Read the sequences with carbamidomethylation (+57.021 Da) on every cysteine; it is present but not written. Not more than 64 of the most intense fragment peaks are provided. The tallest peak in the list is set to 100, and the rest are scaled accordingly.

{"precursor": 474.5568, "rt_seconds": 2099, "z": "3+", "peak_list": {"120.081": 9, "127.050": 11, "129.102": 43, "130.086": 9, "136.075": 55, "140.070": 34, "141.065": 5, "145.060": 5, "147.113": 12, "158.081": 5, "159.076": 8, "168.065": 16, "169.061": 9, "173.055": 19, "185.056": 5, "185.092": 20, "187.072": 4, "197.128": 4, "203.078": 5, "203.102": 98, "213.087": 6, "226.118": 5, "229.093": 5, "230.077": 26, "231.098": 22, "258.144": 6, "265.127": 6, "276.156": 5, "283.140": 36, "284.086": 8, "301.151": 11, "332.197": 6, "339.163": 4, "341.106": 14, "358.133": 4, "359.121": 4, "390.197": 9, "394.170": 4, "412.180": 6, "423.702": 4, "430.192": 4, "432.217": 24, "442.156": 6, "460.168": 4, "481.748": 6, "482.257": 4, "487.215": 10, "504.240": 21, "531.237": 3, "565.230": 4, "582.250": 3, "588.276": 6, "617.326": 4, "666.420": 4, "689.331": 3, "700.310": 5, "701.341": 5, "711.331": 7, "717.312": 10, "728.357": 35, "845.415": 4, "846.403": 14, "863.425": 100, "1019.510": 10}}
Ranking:
#1 TEGDGVYT[Dehydrated]LNNEK: 85%
Formula: C60H92N16O24
Calculated monoisotopic mass: 1420.6470 Da
Mass error: +1.1 ppm
Intensity explained: 66%
Backbone bonds with an ion: 9 of 12
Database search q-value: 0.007
Source protein: Haptoglobin (HP, P00738)
Position in protein: 119-131
Taxon: Homo sapiens
Observed mass: 1420.649 Da
Fragment assignments: y1-H2O+ (129.102), y1-NH3+ (130.086), Y immonium (136.075), GD-CO internal (145.060), y1+ (147.113), EG-CO internal (159.076), EG-H2O internal (169.061), GD internal (173.055), EG internal (187.072), T[Dehydrated]L internal (197.128), a2+ (203.102), b2-H2O+ (213.087), NN internal (229.093), GDG internal (230.077), b2+ (231.098), y2-H2O+ (258.144), y2+ (276.156), NNE internal (358.133), EGDG internal (359.121), y3+ (390.197), y7-NH3++ (423.702), y7++ (432.217), b5-H2O+ (442.156), b5+ (460.168), y8++ (481.748), y4-NH3+ (487.215), y4+ (504.240), y5+ (617.326), precursor++ (711.331), y7-H2O+ (845.415), y7-NH3+ (846.403), y7+ (863.425), y9+ (1019.510)

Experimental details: Source organism: Homo sapiens. Recorded for this sample: material: L-PRF conditioned medium; extract: conditioned medium, 3 kDa ultrafiltration. The proteins underwent trypsin digestion. Spectra were acquired by HCD fragmentation; the instrument was LTQ Orbitrap Elite.